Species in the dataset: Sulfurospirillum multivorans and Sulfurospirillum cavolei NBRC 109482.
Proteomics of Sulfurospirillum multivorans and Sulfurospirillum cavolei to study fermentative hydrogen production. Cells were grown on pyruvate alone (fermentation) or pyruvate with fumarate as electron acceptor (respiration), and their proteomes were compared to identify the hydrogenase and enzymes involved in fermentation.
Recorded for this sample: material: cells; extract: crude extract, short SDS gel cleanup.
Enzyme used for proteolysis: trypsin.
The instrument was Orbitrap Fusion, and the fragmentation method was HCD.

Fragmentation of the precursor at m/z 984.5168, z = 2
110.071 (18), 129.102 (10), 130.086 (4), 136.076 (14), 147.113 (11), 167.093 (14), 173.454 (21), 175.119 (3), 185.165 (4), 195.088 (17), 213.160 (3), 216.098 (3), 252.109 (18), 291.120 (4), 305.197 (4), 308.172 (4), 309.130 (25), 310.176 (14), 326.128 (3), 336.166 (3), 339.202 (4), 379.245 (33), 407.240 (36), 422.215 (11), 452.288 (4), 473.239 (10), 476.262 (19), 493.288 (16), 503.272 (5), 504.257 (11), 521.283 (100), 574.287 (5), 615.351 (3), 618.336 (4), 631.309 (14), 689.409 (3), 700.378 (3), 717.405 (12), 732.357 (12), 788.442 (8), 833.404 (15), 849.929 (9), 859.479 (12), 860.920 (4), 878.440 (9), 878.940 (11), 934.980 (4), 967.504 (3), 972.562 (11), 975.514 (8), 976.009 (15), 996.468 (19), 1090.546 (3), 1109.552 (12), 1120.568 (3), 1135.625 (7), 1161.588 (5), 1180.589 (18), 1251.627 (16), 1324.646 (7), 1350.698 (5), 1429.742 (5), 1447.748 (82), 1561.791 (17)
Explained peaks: y1 +K (147.113), y2 +Y (310.176), y3 +Y (473.239), y4 +T (574.287), y5 +G (631.309), y6 +T (732.357), y7 +T (833.404), y8 +Y (996.468), y9 +L (1109.552), y10 +A (1180.589), y11 +A (1251.627), y12 +V (1350.698), y13 +P (1447.748), y14 +N (1561.791), y15^2 +H (849.929), y16^2 +G (878.440), y17^2 +L (934.980), b2 +VL (213.160), b4 +GH (407.240), b5 +N (521.283), b6 +P (618.336), b7 +V (717.405), b8 +A (788.442), b9 +A (859.479), b10 +L (972.562), b11 +Y (1135.625), y1-H2O (129.102), y1-NH3 (130.086), y13-H2O (1429.742), b5-H2O (503.272), b5-NH3 (504.257), b7-NH3 (700.378), a2 (185.165), a4 (379.245), a5 (493.288), a7 (689.409), prec-H2O^2 (975.514), prec-NH3^2 (976.009), int GH-CO (167.093), int GH (195.088), int HN (252.109), int LGH (308.172), int GHN (309.130), int PVAA (339.202), int LGHN (422.215), int PVAAL (452.288), int PVAALY (615.351), Imm-H (110.071), Imm-Y (136.076), y16^2 13C (878.940)
Shortlist:
1. VLGHNPVAALYTTGTYYK	near certain, 99%
Modified residues: none
Elemental formula: C92H138N22O26
Theoretical neutral mass: 1967.0153 Da
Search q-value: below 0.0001
Precursor neutral mass: 1967.019 Da
Stretches of unproven order: none